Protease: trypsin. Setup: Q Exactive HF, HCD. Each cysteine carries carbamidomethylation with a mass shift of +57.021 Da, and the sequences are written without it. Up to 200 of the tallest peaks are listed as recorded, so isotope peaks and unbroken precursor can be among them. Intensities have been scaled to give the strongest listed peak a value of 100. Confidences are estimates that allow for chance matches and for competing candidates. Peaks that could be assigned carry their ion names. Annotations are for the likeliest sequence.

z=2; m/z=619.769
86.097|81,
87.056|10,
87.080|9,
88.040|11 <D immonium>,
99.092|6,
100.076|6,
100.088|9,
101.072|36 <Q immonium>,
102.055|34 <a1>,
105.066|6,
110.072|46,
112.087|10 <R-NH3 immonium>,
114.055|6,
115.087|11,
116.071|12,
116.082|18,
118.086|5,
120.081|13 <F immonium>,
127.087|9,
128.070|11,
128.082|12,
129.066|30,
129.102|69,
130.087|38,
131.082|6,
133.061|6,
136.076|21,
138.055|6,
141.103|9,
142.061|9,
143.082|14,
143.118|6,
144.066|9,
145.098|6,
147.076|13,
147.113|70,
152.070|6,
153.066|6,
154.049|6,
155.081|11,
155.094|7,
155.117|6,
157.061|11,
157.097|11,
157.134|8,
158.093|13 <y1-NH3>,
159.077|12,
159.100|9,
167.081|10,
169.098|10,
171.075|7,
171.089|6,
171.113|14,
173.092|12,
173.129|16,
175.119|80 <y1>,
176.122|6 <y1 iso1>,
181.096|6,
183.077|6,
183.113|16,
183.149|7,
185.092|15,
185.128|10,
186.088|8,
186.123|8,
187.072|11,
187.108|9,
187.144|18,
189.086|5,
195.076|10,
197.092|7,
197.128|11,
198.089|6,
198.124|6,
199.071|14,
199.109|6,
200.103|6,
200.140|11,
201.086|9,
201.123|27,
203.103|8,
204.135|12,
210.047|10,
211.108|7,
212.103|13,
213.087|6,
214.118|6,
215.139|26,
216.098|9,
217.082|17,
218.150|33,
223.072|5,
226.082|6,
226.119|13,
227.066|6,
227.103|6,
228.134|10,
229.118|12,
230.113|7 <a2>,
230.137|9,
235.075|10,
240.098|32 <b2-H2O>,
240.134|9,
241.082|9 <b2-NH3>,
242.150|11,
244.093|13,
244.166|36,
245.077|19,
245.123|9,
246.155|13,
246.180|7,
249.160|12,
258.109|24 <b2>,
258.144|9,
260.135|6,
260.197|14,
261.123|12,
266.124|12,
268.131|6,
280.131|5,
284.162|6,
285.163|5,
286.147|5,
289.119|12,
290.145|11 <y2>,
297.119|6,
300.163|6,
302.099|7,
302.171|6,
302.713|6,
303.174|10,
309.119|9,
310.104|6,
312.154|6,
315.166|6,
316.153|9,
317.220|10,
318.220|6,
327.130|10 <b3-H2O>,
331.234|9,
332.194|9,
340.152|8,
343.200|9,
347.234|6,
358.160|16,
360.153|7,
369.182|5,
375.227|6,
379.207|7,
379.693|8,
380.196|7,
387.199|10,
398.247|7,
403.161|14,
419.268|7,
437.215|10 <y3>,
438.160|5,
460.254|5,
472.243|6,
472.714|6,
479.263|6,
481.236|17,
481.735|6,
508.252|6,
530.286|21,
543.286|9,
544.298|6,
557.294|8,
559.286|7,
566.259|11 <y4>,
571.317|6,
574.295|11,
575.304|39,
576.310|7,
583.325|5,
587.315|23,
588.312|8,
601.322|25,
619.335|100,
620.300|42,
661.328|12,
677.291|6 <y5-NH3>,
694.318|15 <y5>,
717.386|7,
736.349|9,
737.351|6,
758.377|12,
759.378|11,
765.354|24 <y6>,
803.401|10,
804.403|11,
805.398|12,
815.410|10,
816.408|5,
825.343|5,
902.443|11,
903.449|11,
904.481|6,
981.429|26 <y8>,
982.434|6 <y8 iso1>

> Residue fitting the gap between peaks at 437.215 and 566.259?
The difference is 129.044, which corresponds to glutamate (E), residue mass 129.043.

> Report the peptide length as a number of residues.
Residues: 10.

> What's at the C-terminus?
R, that is, arginine.

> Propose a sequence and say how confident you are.
EQSEAQEFDR [99%]

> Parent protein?
TPR_MLP1_2 domain-containing protein (CELE_Y39G10AR.11, Q95XR6, Caenorhabditis elegans), residues 690 to 699.